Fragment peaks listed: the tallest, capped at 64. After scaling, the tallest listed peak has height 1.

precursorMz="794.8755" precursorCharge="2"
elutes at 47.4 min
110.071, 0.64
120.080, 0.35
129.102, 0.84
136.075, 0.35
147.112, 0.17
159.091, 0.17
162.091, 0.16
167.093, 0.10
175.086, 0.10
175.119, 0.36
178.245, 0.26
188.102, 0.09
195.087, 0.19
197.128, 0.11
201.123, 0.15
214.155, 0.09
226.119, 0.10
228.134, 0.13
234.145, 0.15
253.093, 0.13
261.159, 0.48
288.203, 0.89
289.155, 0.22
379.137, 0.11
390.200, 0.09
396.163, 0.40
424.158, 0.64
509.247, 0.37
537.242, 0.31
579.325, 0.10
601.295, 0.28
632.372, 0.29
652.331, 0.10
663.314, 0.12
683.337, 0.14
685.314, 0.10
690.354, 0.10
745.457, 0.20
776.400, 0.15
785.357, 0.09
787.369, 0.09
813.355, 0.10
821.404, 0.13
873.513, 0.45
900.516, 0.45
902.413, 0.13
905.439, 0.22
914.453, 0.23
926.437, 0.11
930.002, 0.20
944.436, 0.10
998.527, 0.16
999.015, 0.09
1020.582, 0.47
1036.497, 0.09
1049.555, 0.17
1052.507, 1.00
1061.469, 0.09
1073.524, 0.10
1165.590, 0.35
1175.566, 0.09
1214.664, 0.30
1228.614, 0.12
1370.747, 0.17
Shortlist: {"GNDHIFELMEDLR": "99%"}
Mods: none
Elemental formula: C68H105N19O23S
Error: +0.8 ppm
Bond coverage: 7 of 12
Assigned peaks: 175.119 is y1 +R; 288.203 is y2 +L; 663.314 is y5 +MED; 776.400 is y6 +L; 905.439 is y7 +E; 1052.507 is y8 +F; 1165.590 is y9 +I; 424.158 is b4; 537.242 is b5 +I; 813.355 is b7 +FE; 926.437 is b8 +L; 396.163 is a4; 509.247 is a5; 785.357 is a7; 390.200 is internal IFE; 110.071 is Imm-H; 120.080 is Imm-F

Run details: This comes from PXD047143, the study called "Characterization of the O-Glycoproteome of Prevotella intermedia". Sample: Prevotella intermedia ATCC 25611 = DSM 20706. Sample details: strain: ATCC 25611. enzyme=trypsin. The spectra were recorded on Orbitrap Fusion Lumos.